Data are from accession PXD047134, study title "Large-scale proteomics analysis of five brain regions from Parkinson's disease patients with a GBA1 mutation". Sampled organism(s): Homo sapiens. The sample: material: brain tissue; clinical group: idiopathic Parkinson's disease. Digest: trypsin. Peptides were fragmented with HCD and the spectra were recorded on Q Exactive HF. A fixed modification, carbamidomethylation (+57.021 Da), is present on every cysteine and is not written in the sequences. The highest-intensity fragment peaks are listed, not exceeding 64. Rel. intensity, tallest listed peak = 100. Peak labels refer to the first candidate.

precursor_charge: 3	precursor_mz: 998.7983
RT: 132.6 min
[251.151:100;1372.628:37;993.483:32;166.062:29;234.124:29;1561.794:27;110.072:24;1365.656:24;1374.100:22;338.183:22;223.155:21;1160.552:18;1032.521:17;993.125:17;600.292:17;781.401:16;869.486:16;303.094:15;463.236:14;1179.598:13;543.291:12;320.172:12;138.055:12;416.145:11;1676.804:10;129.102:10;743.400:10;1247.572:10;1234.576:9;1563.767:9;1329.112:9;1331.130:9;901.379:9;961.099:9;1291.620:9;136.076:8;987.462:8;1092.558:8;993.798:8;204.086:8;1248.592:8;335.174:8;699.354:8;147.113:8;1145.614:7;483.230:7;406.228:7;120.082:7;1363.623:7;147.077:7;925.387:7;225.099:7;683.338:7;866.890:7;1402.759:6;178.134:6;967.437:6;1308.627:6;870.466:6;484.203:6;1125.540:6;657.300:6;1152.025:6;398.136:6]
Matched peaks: 147.113 is y1, 335.174 is y3, 463.236 is y4, 600.292 is y5, 699.354 is y6, 1032.521 is y9, 1145.614 is y10, 1402.759 is y13, 1160.552 is y20++, 1247.572 is y22++, 1329.112 is y23++, 1372.628 is y24++, 961.099 is y25+++, 251.151 is b2, 338.183 is b3, 925.387 is b16++, 129.102 is y1-H2O, 1152.025 is y20-NH3++, 1363.623 is y24-H2O++, 320.172 is b3-H2O, 483.230 is b4-H2O, 657.300 is b6-H2O, 223.155 is a2, 993.125 is p-NH3+++, 225.099 is int HS, 110.072 is imm H, 120.082 is imm F, 136.076 is imm Y
First choice: LHSYSSPTFCDHCGSLLYGLVHQGMK, strong, 90%
Molecular formula: C131H196N36O39S3; Calculated mass: 2993.3623 Da; Mass error: +3.6 ppm; Intensity explained: 50%; Bond coverage: 13 of 25; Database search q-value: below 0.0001; From protein: Protein kinase C gamma type (PRKCG, P05129); Location: 105-130; Taxon: Homo sapiens; Neutral mass: 2993.373 Da; Order not shown by the fragments: P7-C13, G14-L16, Y18-L20, G24-M25